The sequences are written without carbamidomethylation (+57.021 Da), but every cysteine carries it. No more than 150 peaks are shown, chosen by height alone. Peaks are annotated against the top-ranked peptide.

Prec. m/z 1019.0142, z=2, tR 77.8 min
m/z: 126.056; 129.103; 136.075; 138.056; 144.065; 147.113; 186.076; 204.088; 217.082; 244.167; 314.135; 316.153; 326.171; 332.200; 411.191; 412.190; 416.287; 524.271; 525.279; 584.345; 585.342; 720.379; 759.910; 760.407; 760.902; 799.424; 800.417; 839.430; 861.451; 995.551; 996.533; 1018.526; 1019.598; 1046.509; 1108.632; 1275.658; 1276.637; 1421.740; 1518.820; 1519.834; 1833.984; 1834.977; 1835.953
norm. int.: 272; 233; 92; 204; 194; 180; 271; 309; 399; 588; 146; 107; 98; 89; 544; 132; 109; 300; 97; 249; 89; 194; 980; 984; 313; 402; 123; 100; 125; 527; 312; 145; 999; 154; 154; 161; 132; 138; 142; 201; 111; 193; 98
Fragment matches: y1-H2O at 129.103 | oxonium HexNAc fragment at 138.056 | oxonium HexNAc fragment at 144.065 | y1 at 147.113 | oxonium HexNAc-H2O at 186.076 | oxonium HexNAc at 204.088 | b2 at 217.082 | y2 at 244.167 | internal-PTD at 314.135 | b3 at 316.153 | internal-EVP at 326.171 | internal-PPTD at 411.191 | internal-PPTD M+1 at 412.190 | internal-PPTDI at 524.271 | internal-PPTDI M+1 at 525.279 | y14(2+) at 759.910 | y14(2+) M+1 at 760.407 | y7 at 799.424 | b8 at 839.430 | y9 at 995.551 | y10 at 1108.632 | y13 at 1421.740 | y14 at 1518.820 | y14 M+1 at 1519.834 | Y0 at 1833.984 | Y0 M+1 at 1834.977
ID: SEVPPTDIPVPEVTEPK with O-linked sugar of composition HexNAc1 (+203.079 Da); the site is not settled
Posterior probability: 0.90
Could also be: -
Precursor neutral mass: 2036.014 Da

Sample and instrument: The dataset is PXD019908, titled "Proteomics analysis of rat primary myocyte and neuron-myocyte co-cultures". The sample comes from Rattus norvegicus. Experimental condition: material: neonatal cardiomyocyte and sympathetic neuron co-culture cells; treatment: co-culture with sympathetic stellate neurons. Protein cleavage by trypsin. Acquisition instrument: Q Exactive.